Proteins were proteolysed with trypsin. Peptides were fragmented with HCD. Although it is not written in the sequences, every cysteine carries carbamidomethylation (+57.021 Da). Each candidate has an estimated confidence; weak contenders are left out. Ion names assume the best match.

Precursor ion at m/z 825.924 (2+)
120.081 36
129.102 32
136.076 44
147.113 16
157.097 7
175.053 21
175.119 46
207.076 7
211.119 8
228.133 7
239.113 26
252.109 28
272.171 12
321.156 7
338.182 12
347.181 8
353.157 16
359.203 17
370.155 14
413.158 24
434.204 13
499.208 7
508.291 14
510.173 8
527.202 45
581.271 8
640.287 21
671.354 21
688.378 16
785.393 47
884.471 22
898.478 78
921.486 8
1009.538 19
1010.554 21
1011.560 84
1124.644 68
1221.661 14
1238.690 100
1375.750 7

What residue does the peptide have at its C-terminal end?
Arginine (R)

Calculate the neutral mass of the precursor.
M = (m/z − 1.00728) × 2 = 1649.833 Da.

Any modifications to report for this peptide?
Yes, the peptide has carbamylation on the N-terminus.

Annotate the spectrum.
y1 +R at 175.12; y2 +Y at 338.18; y4 +GL at 508.29; y5 +Y at 671.35; y6 +N at 785.39; y7 +L at 898.48; y8 +L at 1011.56; y9 +L at 1124.64; y10 +N at 1238.69; y11 +H at 1375.75; y11^2 at 688.38; b1 +(carb)-M at 175.05; b3 +TH at 413.16; b4 +N at 527.20; b5 +L at 640.29; y2-NH3 at 321.16; y10-NH3 at 1221.66; b4-NH3 at 510.17; a4 at 499.21; internal TH-CO at 211.12; internal NL at 228.13; internal TH at 239.11; internal HN at 252.11; internal THN at 353.16; Y immonium at 136.08

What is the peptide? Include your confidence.
(carb)-MTHNLLLNYGLYR [confident, 99%]

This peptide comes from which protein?
Histone deacetylase 1 (HDAC1, Q13547), residues 37 to 49; number of other genes with the same peptide: 1.

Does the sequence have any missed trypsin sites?
Count: 0.

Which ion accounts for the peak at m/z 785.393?
The m/z 785.393 peak is y6, meaning the last 6 residues (NYGLYR), charge 1+.

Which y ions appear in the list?
y1, y2, y4, y5, y6, y7, y8, y9, y10 and y11.